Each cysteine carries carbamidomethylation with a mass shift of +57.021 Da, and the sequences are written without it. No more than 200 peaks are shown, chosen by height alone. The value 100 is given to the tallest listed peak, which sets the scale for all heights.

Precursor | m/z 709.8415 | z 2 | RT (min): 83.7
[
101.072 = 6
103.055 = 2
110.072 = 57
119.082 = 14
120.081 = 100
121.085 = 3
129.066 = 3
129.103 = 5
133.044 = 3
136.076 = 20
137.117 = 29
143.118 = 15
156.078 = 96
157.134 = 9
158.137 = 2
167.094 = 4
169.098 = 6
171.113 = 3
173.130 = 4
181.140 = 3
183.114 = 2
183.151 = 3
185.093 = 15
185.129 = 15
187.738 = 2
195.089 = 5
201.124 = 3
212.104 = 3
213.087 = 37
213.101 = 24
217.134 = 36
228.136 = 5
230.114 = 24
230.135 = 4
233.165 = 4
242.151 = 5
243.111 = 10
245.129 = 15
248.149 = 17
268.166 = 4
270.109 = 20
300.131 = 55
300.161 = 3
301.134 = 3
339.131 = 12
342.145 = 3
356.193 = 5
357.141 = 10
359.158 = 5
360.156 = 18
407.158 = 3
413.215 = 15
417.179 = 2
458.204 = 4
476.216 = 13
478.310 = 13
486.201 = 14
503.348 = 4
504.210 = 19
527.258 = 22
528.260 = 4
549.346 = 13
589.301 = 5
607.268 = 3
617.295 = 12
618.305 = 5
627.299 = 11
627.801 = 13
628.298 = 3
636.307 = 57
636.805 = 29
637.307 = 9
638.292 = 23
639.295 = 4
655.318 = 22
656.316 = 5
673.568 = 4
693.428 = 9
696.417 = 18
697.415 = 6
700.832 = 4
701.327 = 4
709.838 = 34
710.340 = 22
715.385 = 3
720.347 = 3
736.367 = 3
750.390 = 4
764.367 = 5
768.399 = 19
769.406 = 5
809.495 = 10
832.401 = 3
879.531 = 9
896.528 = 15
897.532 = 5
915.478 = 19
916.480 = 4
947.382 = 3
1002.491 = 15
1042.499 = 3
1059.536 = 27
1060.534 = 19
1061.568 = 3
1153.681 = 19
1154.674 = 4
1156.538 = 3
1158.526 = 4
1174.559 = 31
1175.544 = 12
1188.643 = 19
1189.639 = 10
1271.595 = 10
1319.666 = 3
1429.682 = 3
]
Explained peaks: 101.072 -> Q immonium; 110.072 -> H immonium; 120.081 -> F immonium; 121.085 -> F immonium isotope; 156.078 -> y1; 173.130 -> internal-LS-CO; 183.114 -> internal-LS-H2O; 185.093 -> internal-PD-CO; 195.089 -> y2-H2O; 201.124 -> internal-LS; 213.087 -> internal-PD; 213.101 -> y2; 217.134 -> a2; 228.136 -> internal-NL; 242.151 -> internal-IQ; 243.111 -> internal-QN; 245.129 -> b2; 270.109 -> internal-PDG; 300.131 -> y3; 301.134 -> y3 isotope; 342.145 -> b3-H2O; 356.193 -> internal-IQN; 357.141 -> internal-PDGS; 360.156 -> b3; 407.158 -> internal-DGSF; 413.215 -> y4; 417.179 -> b4; 476.216 -> a5; 486.201 -> b5-H2O; 504.210 -> b5; 527.258 -> y5; 528.260 -> y5 isotope; 617.295 -> internal-PDGSFI; 627.299 -> y12-H2O^2; 627.801 -> y12-NH3^2; 628.298 -> y12-NH3^2 isotope; 636.307 -> y12^2; 636.805 -> y12^2 isotope; 637.307 -> y12^2 2nd isotope; 638.292 -> y6-NH3; 639.295 -> y6-NH3 isotope; 655.318 -> y6; 656.316 -> y6 isotope; 700.832 -> prec-H2O^2; 701.327 -> prec-NH3^2; 709.838 -> prec^2; 710.340 -> prec^2 isotope; 736.367 -> a7; 750.390 -> y7-H2O; 764.367 -> b7; 768.399 -> y7; 769.406 -> y7 isotope; 915.478 -> y8; 916.480 -> y8 isotope; 1002.491 -> y9; 1042.499 -> y10-NH3; 1059.536 -> y10; 1060.534 -> y10 isotope; 1156.538 -> y11-H2O; 1174.559 -> y11; 1271.595 -> y12
Proposed sequence: FPDGSFIQNLSGH
Match confidence: 0.99
Lower-ranked matches: none in contention
Molecular formula: C64H91N17O20; Precursor error: +4.1 ppm; Intensity explained: 71%; Backbone bonds with an ion: 12 of 12; Protein match: Pleiotropic regulator 1 (PLRG1, O43660); Position in protein: 400-412; Protein's organism: Homo sapiens; Precursor neutral mass: 1417.668 Da; Residues the ladder does not order: none

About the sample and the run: Material from Homo sapiens was analysed. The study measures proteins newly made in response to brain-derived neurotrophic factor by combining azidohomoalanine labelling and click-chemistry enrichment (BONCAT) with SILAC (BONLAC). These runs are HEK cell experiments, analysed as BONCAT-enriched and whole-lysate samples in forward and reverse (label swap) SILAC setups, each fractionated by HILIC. The sample: material: cultured cells; fraction: HILIC fraction 08. Fragmentation was done with HCD.